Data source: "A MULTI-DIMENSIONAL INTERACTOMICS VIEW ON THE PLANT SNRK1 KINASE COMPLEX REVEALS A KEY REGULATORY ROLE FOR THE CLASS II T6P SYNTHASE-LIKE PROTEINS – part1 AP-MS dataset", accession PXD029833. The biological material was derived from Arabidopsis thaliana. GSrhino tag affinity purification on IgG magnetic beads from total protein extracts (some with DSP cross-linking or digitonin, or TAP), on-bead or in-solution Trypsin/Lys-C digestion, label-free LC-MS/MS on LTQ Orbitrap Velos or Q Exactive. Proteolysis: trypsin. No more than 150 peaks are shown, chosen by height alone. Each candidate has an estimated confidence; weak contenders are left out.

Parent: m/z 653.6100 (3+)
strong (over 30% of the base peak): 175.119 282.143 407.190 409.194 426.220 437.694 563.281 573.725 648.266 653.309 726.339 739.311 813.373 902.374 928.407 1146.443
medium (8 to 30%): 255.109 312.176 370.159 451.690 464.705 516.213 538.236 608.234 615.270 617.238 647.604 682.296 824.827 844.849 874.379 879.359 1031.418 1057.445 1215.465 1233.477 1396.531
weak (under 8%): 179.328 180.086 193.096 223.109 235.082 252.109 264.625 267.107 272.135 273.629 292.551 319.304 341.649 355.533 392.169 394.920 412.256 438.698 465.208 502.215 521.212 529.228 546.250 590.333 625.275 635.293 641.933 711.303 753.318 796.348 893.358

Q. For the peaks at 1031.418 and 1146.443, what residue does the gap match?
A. With a residue mass of 115.027, aspartate (D) matches the gap of 115.025.

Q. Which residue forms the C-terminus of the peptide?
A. It is arginine (R).

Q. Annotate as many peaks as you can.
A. 175.119 y(1) +R; 312.176 y(2) +H; 426.220 y(3) +N; 563.281 y(4) +H; 282.143 y(4)++; 726.339 y(5) +Y; 813.373 y(6) +S; 407.190 y(6)++; 928.407 y(7) +D; 464.705 y(7)++; 1057.445 y(8) +E; 529.228 y(8)++; 615.270 y(15)+++; 272.135 b(2) +DR; 409.194 b(3) +H; 538.236 b(4) +E; 625.275 b(5) +S; 682.296 b(6) +G; 341.649 b(6)++; 739.311 b(7) +G; 370.159 b(7)++; 902.374 b(8) +Y; 451.690 b(8)++; 1031.418 b(9) +E; 516.213 b(9)++; 1146.443 b(10) +D; 573.725 b(10)++; 1233.477 b(11) +S; 617.238 b(11)++; 1396.531 b(12) +Y; 546.250 y(4)-NH3; 273.629 y(4)-NH3++; 796.348 y(6)-NH3; 255.109 b(2)-NH3; 392.169 b(3)-NH3; 521.212 b(4)-NH3; 1215.465 b(11)-H2O; 874.379 a(8); 647.604 prec-H2O+++; 252.109 int. HN; 267.107 int. HE; 465.208 y(7)++ isotope

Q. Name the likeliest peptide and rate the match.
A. DRHESGGYEDSYHNHR
Confidence in the match: 0.98